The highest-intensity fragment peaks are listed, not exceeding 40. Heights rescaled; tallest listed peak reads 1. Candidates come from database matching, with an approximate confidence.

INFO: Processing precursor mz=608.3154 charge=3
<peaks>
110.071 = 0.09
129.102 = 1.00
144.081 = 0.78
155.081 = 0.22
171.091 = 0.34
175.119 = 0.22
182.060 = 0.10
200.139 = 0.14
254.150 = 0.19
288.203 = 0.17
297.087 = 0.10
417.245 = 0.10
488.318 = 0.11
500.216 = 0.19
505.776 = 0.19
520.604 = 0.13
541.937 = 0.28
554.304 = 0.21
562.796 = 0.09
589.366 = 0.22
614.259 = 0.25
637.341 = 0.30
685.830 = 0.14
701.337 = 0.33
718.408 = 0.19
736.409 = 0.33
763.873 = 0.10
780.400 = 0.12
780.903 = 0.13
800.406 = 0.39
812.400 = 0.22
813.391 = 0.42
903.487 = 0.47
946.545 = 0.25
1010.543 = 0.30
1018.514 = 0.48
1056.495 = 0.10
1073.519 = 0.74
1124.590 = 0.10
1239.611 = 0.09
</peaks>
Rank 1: KAPGVMDNPLVM[Oxidation]HQ[Deamidated]LR [99%]
Chemical formula: C78H131N23O23S2; Precursor error: +0.8 ppm; Explained intensity: 52%; Cleavages seen: 12 of 15; Source protein: Myosin-6 (MYH6, P13533); Protein's organism: Homo sapiens; Neutral mass: 1821.924 Da; Order taken from the database: K1-A2, G4-V5, P9-L10
Peak identities:
<peaks>
110.071 = 0.09 "Imm-H"
129.102 = 1.00 "none"
144.081 = 0.78 "none"
155.081 = 0.22 "none"
171.091 = 0.34 "none"
175.119 = 0.22 "y1"
182.060 = 0.10 "none"
200.139 = 0.14 "b2"
254.150 = 0.19 "internal-PGV"
288.203 = 0.17 "y2"
297.087 = 0.10 "none"
417.245 = 0.10 "y3"
488.318 = 0.11 "none"
500.216 = 0.19 "internal-PGVMD"
505.776 = 0.19 "y8++"
520.604 = 0.13 "none"
541.937 = 0.28 "y14+++"
554.304 = 0.21 "y4"
562.796 = 0.09 "y9++"
589.366 = 0.22 "none"
614.259 = 0.25 "internal-PGVMDN"
637.341 = 0.30 "y5-CH4SO"
685.830 = 0.14 "y11++"
701.337 = 0.33 "y5"
718.408 = 0.19 "none"
736.409 = 0.33 "y6-CH4SO"
763.873 = 0.10 "y13++"
780.400 = 0.12 "y14-CH4SO++"
780.903 = 0.13 "y14-CH4SO++ isotope"
800.406 = 0.39 "y6"
812.400 = 0.22 "y14++"
813.391 = 0.42 "b8"
903.487 = 0.47 "none"
946.545 = 0.25 "y8-CH4SO"
1010.543 = 0.30 "y8"
1018.514 = 0.48 "none"
1056.495 = 0.10 "none"
1073.519 = 0.74 "none"
1124.590 = 0.10 "y9"
1239.611 = 0.09 "y10"
</peaks>

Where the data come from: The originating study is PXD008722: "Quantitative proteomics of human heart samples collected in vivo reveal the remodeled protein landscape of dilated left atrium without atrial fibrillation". The origin of the sample is Homo sapiens. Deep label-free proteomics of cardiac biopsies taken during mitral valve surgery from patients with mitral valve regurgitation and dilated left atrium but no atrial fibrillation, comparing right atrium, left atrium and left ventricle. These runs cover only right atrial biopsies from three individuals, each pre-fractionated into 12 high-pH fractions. Sample conditions: material: right atrium biopsy; clinical group: mitral valve regurgitation; fraction: 10. Protease for the digest: trypsin. Precursors were fragmented using HCD; instrument: Q Exactive.